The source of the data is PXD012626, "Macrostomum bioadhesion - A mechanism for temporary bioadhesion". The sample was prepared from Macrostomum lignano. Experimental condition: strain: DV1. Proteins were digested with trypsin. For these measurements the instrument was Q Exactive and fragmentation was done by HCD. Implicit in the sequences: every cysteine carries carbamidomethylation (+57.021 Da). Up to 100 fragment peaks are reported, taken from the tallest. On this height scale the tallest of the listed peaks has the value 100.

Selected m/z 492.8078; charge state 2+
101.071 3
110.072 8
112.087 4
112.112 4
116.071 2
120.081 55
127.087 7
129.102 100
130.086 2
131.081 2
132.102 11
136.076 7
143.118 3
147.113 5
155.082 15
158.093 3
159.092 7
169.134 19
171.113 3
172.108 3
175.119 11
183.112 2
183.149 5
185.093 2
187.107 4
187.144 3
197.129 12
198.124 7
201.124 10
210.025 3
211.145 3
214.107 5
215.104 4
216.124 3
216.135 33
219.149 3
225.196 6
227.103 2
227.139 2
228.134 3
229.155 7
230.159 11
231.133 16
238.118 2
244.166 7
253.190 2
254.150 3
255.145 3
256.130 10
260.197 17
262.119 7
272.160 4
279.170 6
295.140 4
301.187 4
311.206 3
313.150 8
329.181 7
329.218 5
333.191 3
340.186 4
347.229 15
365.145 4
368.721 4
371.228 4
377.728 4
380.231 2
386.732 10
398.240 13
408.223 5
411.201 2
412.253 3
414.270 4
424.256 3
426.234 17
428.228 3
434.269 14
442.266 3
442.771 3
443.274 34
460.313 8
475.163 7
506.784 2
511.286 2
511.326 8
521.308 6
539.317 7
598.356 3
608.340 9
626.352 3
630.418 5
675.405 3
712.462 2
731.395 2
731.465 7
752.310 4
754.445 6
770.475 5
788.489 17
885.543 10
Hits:
* VPGTGLLSKL, 99%
Modified residues: none; Chemical formula: C45H81N11O13; Share of listed intensity explained: 31%; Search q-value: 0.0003; Precursor neutral mass: 983.601 Da
Peaks accounted for: y1 132.102; a2 169.134; b2 197.129; internal PGT-H2O 238.118; b3 254.150; internal PGT 256.130; y2 260.197; internal TGL 272.160; internal PGTG 313.150; internal GTGL 329.181; y3-H2O 329.218; y3 347.229; internal GLLS 371.228; internal PGTGL 426.234; y9-H2O²⁺ 434.269; y9²⁺ 443.274; y4 460.313; internal PGTGLL 539.317; y6 630.418; y7 731.465; y8-H2O 770.475; y8 788.489; y9 885.543